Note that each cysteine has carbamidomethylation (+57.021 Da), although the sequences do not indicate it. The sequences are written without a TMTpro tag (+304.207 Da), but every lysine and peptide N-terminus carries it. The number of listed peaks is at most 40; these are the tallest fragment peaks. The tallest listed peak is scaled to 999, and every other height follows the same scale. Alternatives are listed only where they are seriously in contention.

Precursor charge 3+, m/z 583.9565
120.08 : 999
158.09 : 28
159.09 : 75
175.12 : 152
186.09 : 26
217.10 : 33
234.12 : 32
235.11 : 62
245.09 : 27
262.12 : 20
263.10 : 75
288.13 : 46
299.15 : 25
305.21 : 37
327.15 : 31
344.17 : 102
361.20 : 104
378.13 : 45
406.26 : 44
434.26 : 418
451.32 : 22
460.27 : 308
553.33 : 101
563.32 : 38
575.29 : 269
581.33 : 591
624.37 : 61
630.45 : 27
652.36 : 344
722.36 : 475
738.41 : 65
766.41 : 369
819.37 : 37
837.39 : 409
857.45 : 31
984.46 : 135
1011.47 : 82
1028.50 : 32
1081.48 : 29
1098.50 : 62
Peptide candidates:
#1 EFANFDFDVWR - 99%
Calculated monoisotopic mass: 1748.8483 Da
Matched intensity: 96%
Backbone bonds with an ion: 10 of 10
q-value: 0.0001
Organism: Rattus norvegicus
Order not shown by the fragments: none
Peaks accounted for: 175.12 (y1), 361.20 (y2), 460.27 (y3), 575.29 (y4), 722.36 (y5), 837.39 (y6), 984.46 (y7), 1098.50 (y8), 434.26 (b1), 581.33 (b2), 652.36 (b3), 766.41 (b4), 1028.50 (b6), 158.09 (y1-NH3), 344.17 (y2-NH3), 819.37 (y6-H2O), 1081.48 (y8-NH3), 563.32 (b2-H2O), 1011.47 (b6-NH3), 406.26 (a1), 553.33 (a2), 624.37 (a3), 738.41 (a4), 186.09 (int(AN)), 234.12 (int(NF-CO)), 235.11 (int(FD-CO)), 262.12 (int(NF)), 263.10 (int(FD)), 378.13 (int(DFD)), 120.08 (F immonium), 159.09 (W immonium), 305.21 (tag ion)

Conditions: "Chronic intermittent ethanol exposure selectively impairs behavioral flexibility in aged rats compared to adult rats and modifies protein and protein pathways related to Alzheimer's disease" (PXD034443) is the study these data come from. Organism(s): Rattus norvegicus. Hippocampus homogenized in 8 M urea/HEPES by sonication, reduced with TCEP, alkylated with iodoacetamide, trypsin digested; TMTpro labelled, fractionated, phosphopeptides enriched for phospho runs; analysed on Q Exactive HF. The sample: material: hippocampus; time: aged (70 weeks old at start); tmt mix: ethanol gavage and water gavage rats; fraction: 3. Peptides were produced with trypsin as the protease. The instrument was Q Exactive HF.